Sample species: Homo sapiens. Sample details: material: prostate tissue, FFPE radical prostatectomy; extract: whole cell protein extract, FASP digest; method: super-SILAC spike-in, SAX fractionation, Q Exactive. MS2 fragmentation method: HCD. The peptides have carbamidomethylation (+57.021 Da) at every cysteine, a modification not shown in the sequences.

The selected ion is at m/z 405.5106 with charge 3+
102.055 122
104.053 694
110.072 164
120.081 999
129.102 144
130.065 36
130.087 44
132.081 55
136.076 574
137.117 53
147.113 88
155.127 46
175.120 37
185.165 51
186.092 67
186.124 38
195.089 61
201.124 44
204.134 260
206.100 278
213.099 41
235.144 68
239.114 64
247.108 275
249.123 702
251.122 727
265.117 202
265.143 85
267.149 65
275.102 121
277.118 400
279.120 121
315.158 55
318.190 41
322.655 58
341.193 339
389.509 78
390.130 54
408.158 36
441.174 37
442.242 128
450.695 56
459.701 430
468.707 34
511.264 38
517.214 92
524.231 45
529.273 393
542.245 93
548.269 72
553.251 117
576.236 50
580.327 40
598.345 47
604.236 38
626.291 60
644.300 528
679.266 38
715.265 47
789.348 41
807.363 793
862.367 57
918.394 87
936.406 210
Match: MFQ[Deamidated]YDSTHGK - 0.99
Molecular formula: C53H75N13O18S
Precursor error: +2.1 ppm
Intensity explained: 77%
Neutral mass: 1213.510 Da
Order not fixed by the main ion series: none
Explained peaks: 147.113 y1+ +K | 204.134 y2+ +G | 341.193 y3+ +H | 442.242 y4+ +T | 529.273 y5+ +S | 265.143 y5++ | 644.300 y6+ +D | 322.655 y6++ | 807.363 y7+ +Y | 936.406 y8+ +Q[Deamidated] | 468.707 y8++ | 542.245 y9++ +F | 279.120 b2+ +MF | 408.158 b3+ +Q[Deamidated] | 129.102 y1-H2O+ | 130.087 y1-NH3+ | 186.124 y2-H2O+ | 511.264 y5-H2O+ | 626.291 y6-H2O+ | 789.348 y7-H2O+ | 918.394 y8-H2O+ | 459.701 y8-H2O++ | 251.122 a2+ | 195.089 internal HG | 239.114 internal TH | 249.123 internal FQ[Deamidated]-CO | 277.118 internal FQ[Deamidated] | 441.174 internal DSTH | 104.053 immonium M | 110.072 immonium H | 120.081 immonium F | 136.076 immonium Y